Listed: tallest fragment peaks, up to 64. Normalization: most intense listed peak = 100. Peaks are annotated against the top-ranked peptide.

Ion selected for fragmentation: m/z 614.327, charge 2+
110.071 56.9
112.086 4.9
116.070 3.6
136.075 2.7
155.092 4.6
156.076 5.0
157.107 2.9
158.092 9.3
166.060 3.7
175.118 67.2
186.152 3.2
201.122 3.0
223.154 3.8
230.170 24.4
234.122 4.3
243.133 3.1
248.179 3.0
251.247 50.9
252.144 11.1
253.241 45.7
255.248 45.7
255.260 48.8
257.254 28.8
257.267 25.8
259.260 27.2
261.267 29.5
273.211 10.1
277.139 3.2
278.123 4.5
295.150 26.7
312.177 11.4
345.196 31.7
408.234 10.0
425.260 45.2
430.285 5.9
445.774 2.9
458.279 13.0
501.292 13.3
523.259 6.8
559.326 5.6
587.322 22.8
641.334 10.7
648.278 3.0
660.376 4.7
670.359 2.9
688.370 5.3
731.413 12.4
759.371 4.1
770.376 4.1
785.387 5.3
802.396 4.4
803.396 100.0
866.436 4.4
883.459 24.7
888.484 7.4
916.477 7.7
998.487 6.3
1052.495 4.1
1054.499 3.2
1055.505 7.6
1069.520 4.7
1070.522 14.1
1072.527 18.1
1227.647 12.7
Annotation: 175.118 [y1] | 312.177 [y2] | 425.260 [y3] | 641.334 [y5] | 770.376 [y6] | 883.459 [y7] | 345.196 [b1] | 458.279 [b2] | 587.322 [b3] | 688.370 [b4] | 803.396 [b5] | 916.477 [b6] | 157.107 [y1-18] | 158.092 [y1-17] | 295.150 [y2-17] | 408.234 [y3-17] | 523.259 [y4-17] | 866.436 [y7-17] | 670.359 [b4-18] | 785.387 [b5-18] | 430.285 [a2] | 559.326 [a3] | 660.376 [a4] | 888.484 [a6] | 1227.647 [precursor] | 243.133 [LE internal] | 110.071 [imm H] | 112.086 [imm R-17] | 230.170 [cleaved tag]
Interpretation: (tmt)-DLETDLHR - 0.99
PTMs: a TMT 6/10/11-plex tag on the N-terminus
Formula: C49[13C]4H87N14[15N]O18
Bond coverage: 7 of 7
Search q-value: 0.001
Source protein: EF-hand domain-containing protein (MGAL_10B079680, A0A8B6CJY1)
Location: 438-445

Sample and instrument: The sample analysed here came from Mytilus galloprovincialis. Conditions of this sample: material: oocytes; multiplexed conditions: seawater control, DMSO 1.5 M, ethylene glycol 1.5 M, each cryoprotectant with flash freezing or monitored slow freezing; fraction: 1. Proteolysis: trypsin. The spectra were recorded on LTQ Orbitrap Elite.